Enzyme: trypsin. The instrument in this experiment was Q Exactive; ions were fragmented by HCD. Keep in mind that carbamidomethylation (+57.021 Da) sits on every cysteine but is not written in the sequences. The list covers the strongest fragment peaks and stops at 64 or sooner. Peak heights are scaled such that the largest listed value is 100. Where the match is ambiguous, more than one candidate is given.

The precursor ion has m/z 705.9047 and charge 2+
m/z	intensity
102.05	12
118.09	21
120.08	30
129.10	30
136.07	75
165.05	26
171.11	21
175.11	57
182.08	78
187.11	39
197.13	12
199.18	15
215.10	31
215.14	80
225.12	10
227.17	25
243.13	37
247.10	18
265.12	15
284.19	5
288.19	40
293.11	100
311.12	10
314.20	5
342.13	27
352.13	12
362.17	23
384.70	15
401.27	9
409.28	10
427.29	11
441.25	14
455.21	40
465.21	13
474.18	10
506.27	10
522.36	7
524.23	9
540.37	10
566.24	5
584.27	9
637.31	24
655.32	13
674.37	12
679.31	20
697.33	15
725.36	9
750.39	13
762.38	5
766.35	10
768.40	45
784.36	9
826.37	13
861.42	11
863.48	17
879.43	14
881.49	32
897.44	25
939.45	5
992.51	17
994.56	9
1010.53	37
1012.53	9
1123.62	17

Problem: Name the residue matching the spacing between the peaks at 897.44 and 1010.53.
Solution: The step is 113.09; leucine or isoleucine (L/I) has residue mass 113.08 and matches it.

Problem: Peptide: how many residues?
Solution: 13 residues.

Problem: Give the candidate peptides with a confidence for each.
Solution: EIPDEISILLLGV (99%)

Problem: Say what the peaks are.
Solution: 102.05 a1, 118.09 y1, 175.11 y2, 215.14 a2, 225.12 b2-H2O, 243.13 b2, 284.19 internal LLG, 288.19 y3, 314.20 internal ISI, 342.13 internal PDE, 401.27 y4, 427.29 internal ISIL, 455.21 b4, 566.24 b5-H2O, 655.32 internal PDEISI, 679.31 b6-H2O, 697.33 b6, 766.35 b7-H2O, 784.36 b7, 879.43 b8-H2O, 897.44 b8, 992.51 b9-H2O, 1010.53 b9, 1123.62 b10

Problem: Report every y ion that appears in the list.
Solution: y1, y2, y3 and y4.

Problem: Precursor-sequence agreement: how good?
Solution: Error -4.9 ppm vs. calculated m/z 705.9082.

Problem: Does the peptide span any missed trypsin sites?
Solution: No.

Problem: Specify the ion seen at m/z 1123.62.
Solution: m/z 1123.62 is identified as b10, representing the first 10 residues (EIPDEISILL), charge 1+.